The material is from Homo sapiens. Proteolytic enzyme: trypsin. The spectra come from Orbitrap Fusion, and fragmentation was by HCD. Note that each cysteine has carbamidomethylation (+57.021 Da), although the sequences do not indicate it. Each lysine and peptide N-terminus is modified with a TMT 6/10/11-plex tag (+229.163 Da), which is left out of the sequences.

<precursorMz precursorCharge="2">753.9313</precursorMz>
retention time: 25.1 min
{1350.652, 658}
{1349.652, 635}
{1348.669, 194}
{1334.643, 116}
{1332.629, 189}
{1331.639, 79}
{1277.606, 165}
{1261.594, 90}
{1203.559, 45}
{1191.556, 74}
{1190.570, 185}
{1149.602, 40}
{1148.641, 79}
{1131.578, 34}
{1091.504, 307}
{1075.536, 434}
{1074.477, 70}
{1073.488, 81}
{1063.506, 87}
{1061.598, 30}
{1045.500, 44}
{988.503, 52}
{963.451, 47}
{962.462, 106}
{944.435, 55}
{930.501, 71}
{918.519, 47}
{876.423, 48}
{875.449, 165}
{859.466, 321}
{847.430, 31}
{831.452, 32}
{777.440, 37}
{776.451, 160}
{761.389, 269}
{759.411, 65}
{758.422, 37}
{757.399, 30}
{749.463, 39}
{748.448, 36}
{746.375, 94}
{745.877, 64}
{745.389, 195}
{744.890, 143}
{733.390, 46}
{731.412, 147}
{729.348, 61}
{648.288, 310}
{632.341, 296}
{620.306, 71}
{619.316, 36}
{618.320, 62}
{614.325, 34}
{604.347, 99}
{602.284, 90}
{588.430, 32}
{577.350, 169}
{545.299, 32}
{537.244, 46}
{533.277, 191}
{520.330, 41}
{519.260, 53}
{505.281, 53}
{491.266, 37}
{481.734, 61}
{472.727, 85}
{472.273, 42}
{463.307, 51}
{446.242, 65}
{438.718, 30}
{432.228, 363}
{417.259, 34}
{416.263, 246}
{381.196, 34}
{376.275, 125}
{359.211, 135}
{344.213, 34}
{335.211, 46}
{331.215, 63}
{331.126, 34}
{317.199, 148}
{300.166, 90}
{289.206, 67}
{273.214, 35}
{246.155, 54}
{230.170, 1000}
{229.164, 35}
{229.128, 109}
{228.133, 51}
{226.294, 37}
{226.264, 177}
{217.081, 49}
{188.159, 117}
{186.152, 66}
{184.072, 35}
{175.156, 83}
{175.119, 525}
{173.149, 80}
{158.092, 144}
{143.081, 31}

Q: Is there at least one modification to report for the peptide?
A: No modification to report.

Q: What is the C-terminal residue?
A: Lysine (K)

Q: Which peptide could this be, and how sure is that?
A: ESSVVQAGGSK (confidence 99%)

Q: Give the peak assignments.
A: {"y1": 376.275, "y2": 463.307, "y3": 520.330, "y4": 577.350, "y6": 776.451, "y9": 1061.598, "y10": 1148.641, "b1": 359.211, "b2": 446.242, "b3": 533.277, "b4": 632.341, "b5": 731.412, "b6": 859.466, "b7": 930.501, "b10": 1131.578, "y6-18": 758.422, "y6-17": 759.411, "b4-18": 614.325, "a1": 331.215, "a3": 505.281, "a4": 604.347, "whole tag": 230.170}

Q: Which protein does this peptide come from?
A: ORC ubiquitin ligase 1 (OBI1, Q5W0B1), residues 407 to 417.